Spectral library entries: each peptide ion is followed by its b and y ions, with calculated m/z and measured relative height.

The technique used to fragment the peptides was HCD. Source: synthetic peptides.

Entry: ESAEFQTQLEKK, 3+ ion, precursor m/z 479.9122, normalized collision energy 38
147.11	71	y1
217.08	7	b2
275.21	84	y2
288.12	18	b3
373.72	13	y6 2+
404.25	40	y3
511.29	21	y8 2+
517.33	51	y4
575.81	4	y9 2+
645.39	17	y5
746.44	100	y6
874.50	17	y7
1021.57	13	y8

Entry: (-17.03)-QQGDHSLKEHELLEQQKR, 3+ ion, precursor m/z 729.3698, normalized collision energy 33
175.12	64	y1
240.10	27	b2
297.12	10	b3
303.21	14	y2
344.69	4	y5 2+
401.23	7	y6 2+
412.15	5	b4
431.27	17	y3
457.77	10	y7 2+
503.73	4	b9 2+
522.30	10	y8 2+
549.21	45	b5
559.33	53	y4
572.26	67	b10 2+
590.83	50	y9 2+
636.24	39	b6
636.78	82	b11 2+
655.35	11	y10 2+
688.37	97	y5
693.33	60	b12 2+
719.39	18	y11 2+
749.32	18	b7
749.87	19	b13 2+
775.94	11	y12 2+
801.46	100	y6
814.39	9	b14 2+
819.45	33	y13 2+
877.42	8	b8
878.42	7	b15 2+
887.98	8	y14 2+
914.54	89	y7
942.45	2	b16 2+
945.50	2	y15 2+
974.01	4	y16 2+
1006.46	8	b9
1043.58	49	y8
1143.52	3	b10
1180.64	11	y9
1272.56	3	b11
1309.69	6	y10
1385.64	2	b12
1437.78	1	y11
1498.73	1	b13

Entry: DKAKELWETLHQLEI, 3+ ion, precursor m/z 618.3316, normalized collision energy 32
132.10	100	y1
244.13	23	b2
261.14	9	y2
286.66	1	b5 2+
315.17	14	b3
343.20	8	b6 2+
436.24	14	b7 2+
443.26	13	b4
491.76	1	y8 2+
500.76	10	b8 2+
502.29	3	y4
551.28	5	b9 2+
572.30	11	b5
607.82	4	b10 2+
639.35	9	y5
676.35	58	b11 2+
685.39	37	b6
740.38	81	b12 2+
752.43	5	y6
796.93	46	b13 2+
805.43	7	y13 2+
861.45	40	b14 2+
871.47	11	b7
982.52	10	y8
1000.51	5	b8
1101.56	3	b9
1168.60	2	y9
1214.64	9	b10
1351.70	2	b11

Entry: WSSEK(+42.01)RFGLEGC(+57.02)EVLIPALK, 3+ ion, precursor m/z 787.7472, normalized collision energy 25
147.11	15	y1
260.20	7	y2
274.12	22	b2
331.23	2	y3
428.29	100	y4
510.75	2	b8 2+
521.80	8	y9 2+
541.37	20	y5
567.29	5	b9 2+
614.83	3	y11 2+
631.81	15	b10 2+
654.45	43	y6
660.32	11	b11 2+
740.34	8	b12 2+
753.52	34	y7
773.42	6	y14 2+
804.86	18	b13 2+
816.40	6	b6
851.47	8	y15 2+
854.39	18	b14 2+
882.57	20	y8
910.94	15	b15 2+
936.52	15	y16 2+
963.47	5	b7
967.48	7	b16 2+
1001.05	9	y17 2+
1042.60	13	y9
1044.56	71	y18 2+
1088.08	50	y19 2+
1099.62	25	y10
1108.06	6	b19 2+
1228.66	7	y11
1262.62	7	b10
1319.64	3	b11